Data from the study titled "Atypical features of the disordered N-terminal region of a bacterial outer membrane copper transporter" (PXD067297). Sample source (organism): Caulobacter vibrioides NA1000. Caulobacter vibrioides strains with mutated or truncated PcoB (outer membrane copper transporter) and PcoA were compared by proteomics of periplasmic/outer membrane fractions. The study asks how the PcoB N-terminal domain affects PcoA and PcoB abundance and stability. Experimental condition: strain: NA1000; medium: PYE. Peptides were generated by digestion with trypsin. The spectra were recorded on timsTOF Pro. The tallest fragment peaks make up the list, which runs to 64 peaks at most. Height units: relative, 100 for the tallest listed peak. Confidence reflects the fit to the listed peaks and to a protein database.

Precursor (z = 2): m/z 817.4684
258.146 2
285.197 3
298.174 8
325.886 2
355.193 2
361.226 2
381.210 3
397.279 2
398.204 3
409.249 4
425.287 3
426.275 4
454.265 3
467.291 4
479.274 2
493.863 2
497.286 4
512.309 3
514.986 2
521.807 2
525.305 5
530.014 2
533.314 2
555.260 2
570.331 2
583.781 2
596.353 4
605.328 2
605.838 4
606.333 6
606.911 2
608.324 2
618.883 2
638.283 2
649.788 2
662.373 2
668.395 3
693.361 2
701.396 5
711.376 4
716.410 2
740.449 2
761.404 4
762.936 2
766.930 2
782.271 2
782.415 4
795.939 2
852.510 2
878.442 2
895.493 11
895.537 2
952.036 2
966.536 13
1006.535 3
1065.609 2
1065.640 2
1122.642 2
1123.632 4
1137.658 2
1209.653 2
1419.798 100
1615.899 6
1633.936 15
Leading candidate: LTPLSGVALDAVVGHGK [99%]
Modified residues: none; Monoisotopic mass: 1632.9199 Da; Intensity explained: 65%; Cleavages seen: 9 of 16; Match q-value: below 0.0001; Protein match: NAD(FAD)-utilizing dehydrogenase (CCNA_01545, A0A0H3C7P9); Protein's organism: Caulobacter vibrioides; Precursor neutral mass: 1632.922 Da; Order not fixed by the main ion series: L1-T2, P3-L4, D10-A11, V13-K17
Fragment assignments:
mz,ion
1419.798,y15
1633.936,precursor
966.536,y10
895.493,y9
298.174,internal-PLS
525.305,internal-PLSGVA
701.396,y15-H2O++
497.286,y5
596.353,y6
782.415,y8
454.265,internal-PLSGV
668.395,b7
512.309,b5
1137.658,b12
605.328,y13++
533.314,y11++
258.146,internal-LSG
1065.609,y11
1122.642,y12
1209.653,y13
852.510,b9